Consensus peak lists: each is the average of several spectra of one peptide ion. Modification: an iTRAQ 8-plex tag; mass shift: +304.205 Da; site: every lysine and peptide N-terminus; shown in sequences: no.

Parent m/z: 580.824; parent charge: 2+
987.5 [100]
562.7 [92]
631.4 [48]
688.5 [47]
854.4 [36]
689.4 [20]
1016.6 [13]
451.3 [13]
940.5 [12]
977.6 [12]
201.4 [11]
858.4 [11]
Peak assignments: 631.4 b4, 688.5 b5, 987.5 b8-H2O, 977.6 a8, 689.4 b5 iso1
Top candidate: VGVAGVMSH
ID confidence: 90%
Other possibilities: none close
Calculated monoisotopic mass: 1159.6326 Da; Share of listed intensity explained: 54%; Bonds covered: 2 of 8; Residues the ladder does not order: V1-A4, V6-H9

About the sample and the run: Taxonomy: Arabidopsis thaliana. Dissociation method: CID. The fragment scans are low resolution (about ±0.5 m/z).